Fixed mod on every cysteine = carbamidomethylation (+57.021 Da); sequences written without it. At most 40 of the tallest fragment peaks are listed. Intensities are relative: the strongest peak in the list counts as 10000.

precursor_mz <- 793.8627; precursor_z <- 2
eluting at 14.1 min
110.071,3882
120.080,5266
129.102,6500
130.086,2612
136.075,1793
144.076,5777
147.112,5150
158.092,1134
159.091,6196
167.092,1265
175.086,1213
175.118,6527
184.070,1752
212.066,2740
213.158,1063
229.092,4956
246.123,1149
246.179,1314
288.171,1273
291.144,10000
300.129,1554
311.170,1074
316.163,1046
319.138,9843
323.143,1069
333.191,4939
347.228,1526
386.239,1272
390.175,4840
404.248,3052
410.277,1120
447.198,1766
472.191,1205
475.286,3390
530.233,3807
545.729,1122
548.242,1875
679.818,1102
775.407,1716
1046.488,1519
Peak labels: 129.10 = y1-H2O, 159.09 = imm. W, 120.08 = imm. F, 147.11 = y1, 229.09 = b2, 333.19 = y2, 110.07 = imm. H, 212.07 = b2-NH3, 130.09 = y1-NH3, 300.13 = b3, 472.19 = b10-NH3++, 679.82 = y12++, 323.14 = internal HAN, 316.16 = y2-NH3
Candidates, best first: {"NNAGGHANHSFFWK": "probable"}
Modifications: none
Chemical formula: C72H95N23O19
Precursor mass error: -4.2 ppm
Matched intensity: 40%
Backbone bonds with an ion: 4 of 13
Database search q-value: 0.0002
Precursor neutral mass: 1585.711 Da

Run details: Enzyme used for proteolysis: trypsin. Acquisition: HCD on Q Exactive HF.